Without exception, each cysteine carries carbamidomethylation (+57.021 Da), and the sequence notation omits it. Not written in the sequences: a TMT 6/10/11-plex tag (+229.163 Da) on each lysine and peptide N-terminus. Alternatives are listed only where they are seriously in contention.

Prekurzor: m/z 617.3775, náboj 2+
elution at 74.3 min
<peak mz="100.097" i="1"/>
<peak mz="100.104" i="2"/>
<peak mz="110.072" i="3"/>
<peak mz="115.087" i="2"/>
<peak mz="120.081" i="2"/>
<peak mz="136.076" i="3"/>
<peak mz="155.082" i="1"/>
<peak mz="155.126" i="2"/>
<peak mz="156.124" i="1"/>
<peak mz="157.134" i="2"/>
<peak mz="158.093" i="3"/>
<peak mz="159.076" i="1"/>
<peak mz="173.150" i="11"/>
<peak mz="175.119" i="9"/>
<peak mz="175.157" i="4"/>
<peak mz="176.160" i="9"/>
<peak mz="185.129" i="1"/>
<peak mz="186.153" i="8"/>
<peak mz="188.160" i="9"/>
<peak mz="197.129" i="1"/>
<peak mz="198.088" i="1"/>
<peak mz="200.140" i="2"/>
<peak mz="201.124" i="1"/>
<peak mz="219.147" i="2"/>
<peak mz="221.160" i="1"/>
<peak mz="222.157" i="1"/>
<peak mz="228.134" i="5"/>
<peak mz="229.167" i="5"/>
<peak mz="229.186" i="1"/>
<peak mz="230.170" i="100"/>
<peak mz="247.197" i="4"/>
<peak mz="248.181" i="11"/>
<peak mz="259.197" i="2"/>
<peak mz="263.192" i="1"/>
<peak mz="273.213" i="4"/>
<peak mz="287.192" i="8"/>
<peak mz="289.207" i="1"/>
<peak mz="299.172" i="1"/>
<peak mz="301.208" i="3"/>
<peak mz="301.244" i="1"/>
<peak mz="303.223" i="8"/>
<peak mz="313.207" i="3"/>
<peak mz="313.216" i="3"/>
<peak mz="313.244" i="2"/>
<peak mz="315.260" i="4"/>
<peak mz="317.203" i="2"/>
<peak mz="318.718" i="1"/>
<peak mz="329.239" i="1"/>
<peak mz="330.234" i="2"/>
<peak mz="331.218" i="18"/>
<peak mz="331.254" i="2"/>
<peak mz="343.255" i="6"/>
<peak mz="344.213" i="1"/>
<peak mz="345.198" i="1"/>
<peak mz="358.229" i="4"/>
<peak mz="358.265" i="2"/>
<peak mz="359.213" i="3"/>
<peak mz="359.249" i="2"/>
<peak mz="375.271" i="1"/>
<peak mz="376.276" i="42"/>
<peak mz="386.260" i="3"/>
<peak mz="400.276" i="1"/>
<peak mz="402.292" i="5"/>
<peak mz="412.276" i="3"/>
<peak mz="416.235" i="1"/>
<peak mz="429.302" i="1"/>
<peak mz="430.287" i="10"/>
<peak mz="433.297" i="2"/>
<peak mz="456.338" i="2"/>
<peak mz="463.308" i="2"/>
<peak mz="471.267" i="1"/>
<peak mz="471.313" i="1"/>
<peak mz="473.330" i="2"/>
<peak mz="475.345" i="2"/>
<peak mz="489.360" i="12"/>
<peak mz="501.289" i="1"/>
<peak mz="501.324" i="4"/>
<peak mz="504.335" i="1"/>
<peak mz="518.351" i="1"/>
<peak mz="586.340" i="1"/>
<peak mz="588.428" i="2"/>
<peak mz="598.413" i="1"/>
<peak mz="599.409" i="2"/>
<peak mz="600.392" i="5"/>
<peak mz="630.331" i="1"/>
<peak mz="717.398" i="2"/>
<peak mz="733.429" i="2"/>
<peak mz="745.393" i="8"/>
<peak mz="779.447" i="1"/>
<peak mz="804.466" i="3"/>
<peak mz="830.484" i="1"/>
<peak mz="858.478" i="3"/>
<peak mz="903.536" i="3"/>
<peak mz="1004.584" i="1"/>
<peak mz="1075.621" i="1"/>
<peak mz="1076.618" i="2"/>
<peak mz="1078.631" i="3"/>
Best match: TVADEIK
Match probability: 90%
Competing matches: nothing close
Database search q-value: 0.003; Protein match: SKP1-like protein (EMIHUDRAFT_434598, R1ERE6); Taxon: Emiliania huxleyi
Peaks accounted for: {"230.170": "cleaved tag", "303.223": "a1", "331.218": "b1", "358.265": "y1-H2O", "359.249": "y1-NH3", "376.276": "y1", "402.292": "a2", "412.276": "b2-H2O", "430.287": "b2", "473.330": "a3", "489.360": "y2", "501.324": "b3", "600.392": "y3-H2O", "717.398": "a5", "733.429": "y4", "745.393": "b5", "804.466": "y5", "830.484": "a6", "858.478": "b6", "903.536": "y6"}

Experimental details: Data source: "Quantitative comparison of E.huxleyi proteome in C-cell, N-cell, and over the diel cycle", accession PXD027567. Species: Emiliania huxleyi. Cells sonicated in SDS buffer, FASP/on-filter tryptic digest, TMT labelling, C18 desalting; nanoLC (EASY-nLC 1000, C18, 4 h gradient) on Q Exactive HF. The enzyme used for digestion was trypsin. The spectra come from Q Exactive HF, and fragmentation was by HCD.